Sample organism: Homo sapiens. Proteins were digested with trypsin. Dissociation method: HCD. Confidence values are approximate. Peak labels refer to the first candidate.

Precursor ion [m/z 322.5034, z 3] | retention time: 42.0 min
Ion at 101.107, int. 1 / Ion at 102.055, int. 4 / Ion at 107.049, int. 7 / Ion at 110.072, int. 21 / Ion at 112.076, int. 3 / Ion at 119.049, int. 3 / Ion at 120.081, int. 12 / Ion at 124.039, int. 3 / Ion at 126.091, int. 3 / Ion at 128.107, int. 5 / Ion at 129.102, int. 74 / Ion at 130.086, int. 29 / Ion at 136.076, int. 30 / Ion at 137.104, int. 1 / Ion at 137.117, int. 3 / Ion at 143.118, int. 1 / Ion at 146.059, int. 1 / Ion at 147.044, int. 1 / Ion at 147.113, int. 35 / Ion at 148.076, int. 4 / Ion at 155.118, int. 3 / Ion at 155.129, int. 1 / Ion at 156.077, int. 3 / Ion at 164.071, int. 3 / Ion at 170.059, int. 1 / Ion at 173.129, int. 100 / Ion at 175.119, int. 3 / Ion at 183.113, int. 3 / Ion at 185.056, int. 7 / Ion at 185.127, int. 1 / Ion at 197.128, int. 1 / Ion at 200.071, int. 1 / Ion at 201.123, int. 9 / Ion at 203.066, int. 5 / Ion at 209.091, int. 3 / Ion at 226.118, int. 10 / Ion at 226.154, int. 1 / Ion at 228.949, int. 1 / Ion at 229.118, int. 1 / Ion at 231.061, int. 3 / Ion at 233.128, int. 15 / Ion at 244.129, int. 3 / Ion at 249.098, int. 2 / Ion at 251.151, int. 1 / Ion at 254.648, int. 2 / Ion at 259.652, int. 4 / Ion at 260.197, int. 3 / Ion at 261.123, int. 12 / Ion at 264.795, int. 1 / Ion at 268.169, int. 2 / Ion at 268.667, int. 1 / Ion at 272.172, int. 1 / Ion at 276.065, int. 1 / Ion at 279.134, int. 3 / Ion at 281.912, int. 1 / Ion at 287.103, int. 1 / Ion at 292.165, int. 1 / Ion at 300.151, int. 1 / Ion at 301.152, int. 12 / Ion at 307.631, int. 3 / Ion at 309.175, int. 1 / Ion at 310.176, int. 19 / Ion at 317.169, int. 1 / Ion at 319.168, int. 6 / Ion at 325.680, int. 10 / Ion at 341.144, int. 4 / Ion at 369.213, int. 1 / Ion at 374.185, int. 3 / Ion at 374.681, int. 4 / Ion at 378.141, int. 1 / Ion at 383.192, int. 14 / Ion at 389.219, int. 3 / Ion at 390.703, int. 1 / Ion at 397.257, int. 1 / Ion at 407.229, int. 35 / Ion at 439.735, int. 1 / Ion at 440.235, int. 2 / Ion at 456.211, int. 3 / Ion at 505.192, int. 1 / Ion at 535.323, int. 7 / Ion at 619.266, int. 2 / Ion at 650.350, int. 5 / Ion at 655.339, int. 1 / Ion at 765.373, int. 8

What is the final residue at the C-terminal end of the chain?
K, lysine.

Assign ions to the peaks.
y1+ at 147.113, y2+ at 310.176, y3+ at 407.229, y4+ at 535.323, y4++ at 268.169, y5+ at 650.350, y5++ at 325.680, y6+ at 765.373, y6++ at 383.192, y7++ at 439.735, b2+ at 201.123, y1-H2O+ at 129.102, y1-NH3+ at 130.086, y2-H2O+ at 292.165, y3-H2O+ at 389.219, y4-NH3++ at 259.652, y5-NH3++ at 317.169, y6-H2O++ at 374.185, y6-NH3++ at 374.681, b2-H2O+ at 183.113, a2+ at 173.129, int. DD-CO at 203.066, int. KP at 226.154, int. LD at 229.118, int. DD at 231.061, int. PY-CO at 233.128, int. DK at 244.129, int. PY at 261.123, int. DDKP at 456.211, K immonium at 101.107, Y immonium at 136.076

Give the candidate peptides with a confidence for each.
{"SLDDKPYK": "99%"}

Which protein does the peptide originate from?
Zinc finger protein 22 (ZNF22, P17026), residues 49 to 56.

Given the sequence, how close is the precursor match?
The calculated m/z is 322.5028, so the error is +1.9 ppm.

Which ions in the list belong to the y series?
y1, y2, y3, y4, y5, y6 and y7.

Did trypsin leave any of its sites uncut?
No, none.